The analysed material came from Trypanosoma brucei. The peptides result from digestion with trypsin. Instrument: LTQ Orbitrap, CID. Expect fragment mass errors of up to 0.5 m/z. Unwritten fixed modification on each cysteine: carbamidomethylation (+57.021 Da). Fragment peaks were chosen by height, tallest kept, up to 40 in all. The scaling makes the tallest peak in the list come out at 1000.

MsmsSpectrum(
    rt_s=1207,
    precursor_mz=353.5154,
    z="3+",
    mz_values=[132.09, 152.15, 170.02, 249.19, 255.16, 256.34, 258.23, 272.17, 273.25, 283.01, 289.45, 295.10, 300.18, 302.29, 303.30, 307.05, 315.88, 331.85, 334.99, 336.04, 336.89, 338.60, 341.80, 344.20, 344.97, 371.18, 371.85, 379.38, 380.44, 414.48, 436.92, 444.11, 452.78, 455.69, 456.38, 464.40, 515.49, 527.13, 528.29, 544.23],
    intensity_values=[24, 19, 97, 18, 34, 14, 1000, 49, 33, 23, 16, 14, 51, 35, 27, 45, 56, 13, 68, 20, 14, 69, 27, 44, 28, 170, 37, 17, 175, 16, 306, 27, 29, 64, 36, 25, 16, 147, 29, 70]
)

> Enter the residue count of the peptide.
8 residues in total.

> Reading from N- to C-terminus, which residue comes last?
Arginine, symbol R.

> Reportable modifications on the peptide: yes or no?
No modifications to list.

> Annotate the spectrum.
258.23 → y4++
315.88 → y5++ +D
380.44 → y6++ +E
436.92 → y7++ +I
300.18 → b2+ +WI
544.23 → b4+ +ED
371.18 → y6-H2O++
272.17 → a2+

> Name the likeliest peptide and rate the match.
WIEDPDKR [secure, 99%]

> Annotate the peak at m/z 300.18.
The peak at m/z 300.18 comes from b2+, that is, the first 2 residues (WI), charge 1+.

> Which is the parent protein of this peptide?
Probable eukaryotic initiation factor 4A (Tb10.61.2130, Q388E8), residues 393 to 400.

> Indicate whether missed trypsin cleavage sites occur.
1: after K7.